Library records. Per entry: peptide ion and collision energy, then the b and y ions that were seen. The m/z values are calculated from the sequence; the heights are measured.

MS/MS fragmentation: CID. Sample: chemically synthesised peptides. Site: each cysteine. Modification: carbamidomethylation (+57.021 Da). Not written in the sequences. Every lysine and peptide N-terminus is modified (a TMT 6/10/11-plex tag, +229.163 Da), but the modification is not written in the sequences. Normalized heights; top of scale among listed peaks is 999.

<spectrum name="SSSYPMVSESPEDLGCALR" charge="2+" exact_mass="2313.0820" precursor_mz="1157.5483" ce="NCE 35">
<mz_array>404.234 491.266 559.269 576.292 654.330 689.376 751.382 804.403 882.423 912.419 933.446 981.491 1030.499 1068.523 1117.531 1197.566 1246.573 1284.598 1333.605 1432.674 1510.693 1563.714 1625.720 1660.767 1738.804 1795.826 1823.830 1910.862 1955.856 1997.894</mz_array>
<intensity_array>70 240 10 60 519 999 60 160 330 10 20 420 320 130 470 260 100 220 589 150 80 60 470 869 40 10 70 50 10 40</intensity_array>
<annotation>"b2" "b3" "y10^2+" "y5" "b4" "y6" "b5" "y7" "b6" "y16^2+" "y8" "b7" "y9" "b8" "y10" "b9" "y11" "b10" "y12" "y13" "b12" "y14" "b13" "y15" "b14" "b15" "y16" "y17" "b16" "y18"</annotation>
</spectrum>

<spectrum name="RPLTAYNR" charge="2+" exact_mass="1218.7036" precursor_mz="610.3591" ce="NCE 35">
<mz_array>175.119 289.162 369.201 384.750 386.271 417.727 452.225 466.282 523.262 624.310 697.456 737.394 768.493 834.447 931.556 1045.599</mz_array>
<intensity_array>30 10 50 30 360 20 30 40 180 20 10 10 20 999 40 190</intensity_array>
<annotation>"y1" "y2" "y6^2+" "b5^2+" "b1" "y7^2+" "y3" "b6^2+" "y4" "y5" "b4" "y6" "b5" "y7" "b6" "b7"</annotation>
</spectrum>

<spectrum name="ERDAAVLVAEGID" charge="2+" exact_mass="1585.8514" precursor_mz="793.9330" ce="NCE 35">
<mz_array>359.213 433.193 436.245 492.787 504.230 515.314 542.322 577.840 603.298 614.830 630.341 642.361 670.872 701.378 716.383 727.414 772.415 871.484 957.525 984.568 1083.636 1154.673 1228.653 1283.716 1340.737</mz_array>
<intensity_array>20 20 40 160 30 20 260 250 10 20 150 470 999 30 40 440 100 130 20 170 220 100 10 30 80</intensity_array>
<annotation>"b1" "y4" "b6^2+" "b7^2+" "y5" "b2" "b8^2+" "b9^2+" "y6" "y12^2+" "b3" "b10^2+" "b11^2+" "b4" "y7" "b12^2+" "b5" "b6" "y10" "b7" "b8" "b9" "y12" "b10" "b11"</annotation>
</spectrum>

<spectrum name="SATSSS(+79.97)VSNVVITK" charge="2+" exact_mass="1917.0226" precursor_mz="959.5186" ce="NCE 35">
<mz_array>317.202 376.276 388.239 477.323 489.287 495.313 544.847 576.319 590.407 628.347 663.351 671.863 689.476 715.379 765.903 788.544 801.421 830.349 902.587 929.418 989.619 1016.450 1088.688 1130.493 1229.561 1255.686 1328.630 1342.718 1429.750 1441.714 1530.798 1542.761 1601.835</mz_array>
<intensity_array>30 420 60 230 130 10 30 80 210 30 80 60 380 100 50 160 70 120 999 629 200 60 180 40 120 50 70 40 30 60 20 50 40</intensity_array>
<annotation>"b1" "y1" "b2" "y2" "b3" "y7^2+" "y8^2+" "b4" "y3" "y9^2+" "b5" "y10^2+" "y4" "y11^2+" "y12^2+" "y5" "y13^2+" "b6" "y6" "b7" "y7" "b8" "y8" "b9" "b10" "y9" "b11" "y10" "y11" "b12" "y12" "b13" "y13"</annotation>
</spectrum>

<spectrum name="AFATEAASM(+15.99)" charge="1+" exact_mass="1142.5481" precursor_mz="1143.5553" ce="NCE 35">
<mz_array>448.276 519.313 620.361 749.403 820.440 843.355 891.477 978.509</mz_array>
<intensity_array>80 120 140 529 679 20 999 609</intensity_array>
<annotation>"b2" "b3" "b4" "b5" "b6" "y8" "b7" "b8"</annotation>
</spectrum>

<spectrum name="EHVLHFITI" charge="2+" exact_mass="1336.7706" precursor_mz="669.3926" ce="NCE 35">
<mz_array>233.150 315.684 359.213 423.245 493.302 496.272 553.321 595.340 603.845 630.361 708.424 743.445 845.483 992.552 1105.636</mz_array>
<intensity_array>20 20 10 380 20 739 999 809 529 90 220 20 140 30 10</intensity_array>
<annotation>"y2" "y5^2+" "b1" "b5^2+" "y4" "b2" "b7^2+" "b3" "b8^2+" "y5" "b4" "y6" "b5" "b6" "b7"</annotation>
</spectrum>

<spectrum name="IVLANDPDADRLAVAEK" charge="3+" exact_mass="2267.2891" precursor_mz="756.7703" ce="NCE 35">
<mz_array>343.254 376.276 442.323 505.318 508.327 555.407 576.355 601.359 626.444 675.424 705.383 707.399 740.487 746.461 797.444 846.978 855.514 857.452 859.545 913.994 947.018 963.528 1067.593 1253.657</mz_array>
<intensity_array>50 40 50 10 200 60 30 280 40 20 30 999 20 20 10 10 659 80 40 60 40 110 70 30</intensity_array>
<annotation>"b1" "y1" "b2" "y2" "y7^2+" "b3" "y3" "y9^2+" "b4" "y4" "b11^2+" "y11^2+" "b5" "y5" "b13^2+" "b14^2+" "b6" "y14^2+" "y6" "y15^2+" "b16^2+" "y16^2+" "b8" "b10"</annotation>
</spectrum>